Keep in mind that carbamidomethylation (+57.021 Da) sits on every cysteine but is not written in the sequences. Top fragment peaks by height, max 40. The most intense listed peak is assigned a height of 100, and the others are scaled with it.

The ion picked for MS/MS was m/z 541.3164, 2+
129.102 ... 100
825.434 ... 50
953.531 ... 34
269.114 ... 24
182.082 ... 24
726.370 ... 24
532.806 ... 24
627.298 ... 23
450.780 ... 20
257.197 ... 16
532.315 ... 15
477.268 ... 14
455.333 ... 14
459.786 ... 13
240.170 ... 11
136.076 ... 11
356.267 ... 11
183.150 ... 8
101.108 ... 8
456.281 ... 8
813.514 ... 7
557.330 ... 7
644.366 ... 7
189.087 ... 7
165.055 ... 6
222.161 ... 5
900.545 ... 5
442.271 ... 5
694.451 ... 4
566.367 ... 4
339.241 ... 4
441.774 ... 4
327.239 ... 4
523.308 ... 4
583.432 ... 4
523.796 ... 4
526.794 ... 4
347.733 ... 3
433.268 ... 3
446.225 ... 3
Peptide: KKVVKETSY
Confidence in the match: 99%
Not ruled out: none
Mods: none
Calculated mass: 1080.6179 Da
Precursor error: +0.3 ppm
Share of listed intensity explained: 69%
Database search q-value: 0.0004
Taxon: Homo sapiens
Observed mass: 1080.618 Da
Order not fixed by the main ion series: E6-T7
Fragment matches:
129.102 ... 100 n/a
825.434 ... 50 y7
953.531 ... 34 y8
269.114 ... 24 y2
182.082 ... 24 y1
726.370 ... 24 y6
532.806 ... 24 prec-NH3 2+
627.298 ... 23 y5
450.780 ... 20 b8 2+
257.197 ... 16 b2
532.315 ... 15 prec-H2O 2+
477.268 ... 14 y8 2+
455.333 ... 14 b4
459.786 ... 13 n/a
240.170 ... 11 b2-NH3
136.076 ... 11 immonium Y
356.267 ... 11 b3
183.150 ... 8 n/a
101.108 ... 8 a1
456.281 ... 8 VVKE internal
813.514 ... 7 b7
557.330 ... 7 n/a
644.366 ... 7 n/a
189.087 ... 7 TS internal
165.055 ... 6 n/a
222.161 ... 5 n/a
900.545 ... 5 b8
442.271 ... 5 b8-NH3 2+
694.451 ... 4 n/a
566.367 ... 4 n/a
339.241 ... 4 b3-NH3
441.774 ... 4 b8-H2O 2+
327.239 ... 4 KVV internal
523.308 ... 4 n/a
583.432 ... 4 b5
523.796 ... 4 n/a
526.794 ... 4 n/a
347.733 ... 3 b6-H2O 2+
433.268 ... 3 n/a
446.225 ... 3 KETS internal

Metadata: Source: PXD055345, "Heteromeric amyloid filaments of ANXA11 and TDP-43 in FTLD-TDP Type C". Source species: Homo sapiens. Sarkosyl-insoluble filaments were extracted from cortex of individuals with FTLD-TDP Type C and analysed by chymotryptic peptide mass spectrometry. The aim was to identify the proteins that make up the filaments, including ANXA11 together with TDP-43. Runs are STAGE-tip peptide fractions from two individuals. Experimental condition: material: prefrontal cortex, sarkosyl-insoluble filament extract; clinical group: FTLD-TDP type C; extract: sarkosyl-insoluble, chymotrypsin digest; fraction: 5. Proteolytic enzyme: chymotrypsin. Tandem mass spectra were obtained on Q Exactive Plus by means of HCD fragmentation.